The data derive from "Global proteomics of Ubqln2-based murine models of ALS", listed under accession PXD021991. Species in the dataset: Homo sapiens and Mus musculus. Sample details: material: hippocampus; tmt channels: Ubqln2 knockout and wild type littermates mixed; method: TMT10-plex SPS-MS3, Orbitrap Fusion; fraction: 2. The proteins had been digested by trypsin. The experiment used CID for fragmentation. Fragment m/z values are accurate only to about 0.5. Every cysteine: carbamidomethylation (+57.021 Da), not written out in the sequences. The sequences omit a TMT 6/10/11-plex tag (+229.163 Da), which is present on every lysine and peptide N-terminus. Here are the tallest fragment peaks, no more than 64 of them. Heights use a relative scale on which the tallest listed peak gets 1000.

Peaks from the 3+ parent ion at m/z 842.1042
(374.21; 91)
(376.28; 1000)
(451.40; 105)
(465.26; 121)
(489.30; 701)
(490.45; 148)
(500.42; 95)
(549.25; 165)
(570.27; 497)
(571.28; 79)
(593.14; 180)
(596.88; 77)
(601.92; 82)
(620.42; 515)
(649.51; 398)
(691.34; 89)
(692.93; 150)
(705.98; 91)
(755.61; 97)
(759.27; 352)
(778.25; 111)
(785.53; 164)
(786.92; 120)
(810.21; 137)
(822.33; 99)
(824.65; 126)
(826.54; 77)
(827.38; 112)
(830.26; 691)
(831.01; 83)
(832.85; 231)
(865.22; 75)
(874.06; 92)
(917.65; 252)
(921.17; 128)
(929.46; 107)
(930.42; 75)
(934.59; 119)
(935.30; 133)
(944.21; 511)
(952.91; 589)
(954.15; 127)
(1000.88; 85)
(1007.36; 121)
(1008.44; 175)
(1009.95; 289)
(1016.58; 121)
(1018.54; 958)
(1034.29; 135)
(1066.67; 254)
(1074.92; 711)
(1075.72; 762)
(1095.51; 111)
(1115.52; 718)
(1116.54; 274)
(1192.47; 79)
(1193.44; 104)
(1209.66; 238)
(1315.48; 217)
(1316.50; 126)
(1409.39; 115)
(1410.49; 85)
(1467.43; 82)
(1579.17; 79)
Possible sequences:
1. GSPVSQGSSVSLNSN(deam)DSAMLK - 75%
2. GSPVSQGSSVSLN(deam)SNDSAMLK - 20%
Organism: Mus musculus
Precursor neutral mass: 2523.291 Da
Explained peaks (first sequence):
374.21 → b2
376.28 → y1
489.30 → y2
490.45 → y2 M+1
549.25 → b10-H2O^2
570.27 → b4
571.28 → b4 M+1
601.92 → b11^2
620.42 → y3
649.51 → b12-H2O^2
691.34 → y4
759.27 → b14^2
778.25 → y5
785.53 → b6
874.06 → b16^2
917.65 → b17^2
929.46 → b8
930.42 → b8 M+1
934.59 → y16^2
944.21 → b18-H2O^2
952.91 → b18^2
1008.44 → y7
1016.58 → b9
1018.54 → b19^2
1074.92 → b20^2
1095.51 → y8
1115.52 → b10
1116.54 → b10 M+1
1192.47 → y9-NH3
1209.66 → y9
1315.48 → b12
1316.50 → b12 M+1